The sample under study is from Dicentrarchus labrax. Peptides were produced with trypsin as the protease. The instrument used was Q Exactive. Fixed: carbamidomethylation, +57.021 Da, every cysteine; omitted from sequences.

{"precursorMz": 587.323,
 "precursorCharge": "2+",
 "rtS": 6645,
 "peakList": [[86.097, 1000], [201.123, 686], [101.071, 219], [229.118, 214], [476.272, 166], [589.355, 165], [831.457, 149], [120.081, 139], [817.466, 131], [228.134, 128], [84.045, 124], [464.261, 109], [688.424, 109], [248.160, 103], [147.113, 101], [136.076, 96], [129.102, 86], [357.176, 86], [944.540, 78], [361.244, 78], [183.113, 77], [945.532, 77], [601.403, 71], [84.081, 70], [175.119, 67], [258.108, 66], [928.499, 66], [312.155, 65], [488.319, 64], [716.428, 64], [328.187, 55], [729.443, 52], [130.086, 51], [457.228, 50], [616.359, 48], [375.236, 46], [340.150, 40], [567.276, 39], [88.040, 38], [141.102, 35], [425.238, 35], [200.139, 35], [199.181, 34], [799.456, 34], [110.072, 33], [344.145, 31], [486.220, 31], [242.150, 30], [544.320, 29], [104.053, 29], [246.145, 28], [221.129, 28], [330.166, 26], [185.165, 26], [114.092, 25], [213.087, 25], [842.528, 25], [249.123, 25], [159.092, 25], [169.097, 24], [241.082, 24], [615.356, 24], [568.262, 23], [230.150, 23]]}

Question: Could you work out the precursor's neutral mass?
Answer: The calculation (m/z − 1.00728) × 2 returns 1172.631 Da.

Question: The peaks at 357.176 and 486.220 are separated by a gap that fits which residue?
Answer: For a gap of 129.044, the match is glutamate (E), with residue mass 129.043.

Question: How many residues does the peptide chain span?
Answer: It has 10 residues.

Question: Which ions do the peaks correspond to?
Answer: 84.045 -> imm(E-H2O); 84.081 -> imm(K-NH3); 86.097 -> imm(L/I); 88.040 -> a1; 101.071 -> imm(Q); 129.102 -> y1-H2O; 130.086 -> y1-NH3; 147.113 -> y1; 201.123 -> a2; 229.118 -> b2; 230.150 -> y2-H2O; 242.150 -> internal LQ; 248.160 -> y2; 258.108 -> internal QE; 312.155 -> internal DLT-H2O; 328.187 -> internal VID; 330.166 -> internal DLT; 340.150 -> b3-NH3; 357.176 -> b3; 361.244 -> y3; 457.228 -> internal EVID; 464.261 -> y8-H2O^2; 476.272 -> y4; 486.220 -> b4; 567.276 -> b5-H2O; 568.262 -> b5-NH3; 589.355 -> y5; 688.424 -> y6; 799.456 -> y7-H2O; 817.466 -> y7; 928.499 -> y8-NH3; 945.532 -> y8

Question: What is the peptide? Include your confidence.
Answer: DLQEVIDLTK
Confidence: confident, 99%
Also possible: none close
Probable co-eluting peptide: GGIIDDLIVTR (2+), giving 175.119 -> y1; 228.134 -> b3; 375.236 -> y3; 488.319 -> y4; 601.403 -> y5; 716.428 -> y6; 831.457 -> y7; 944.540 -> y8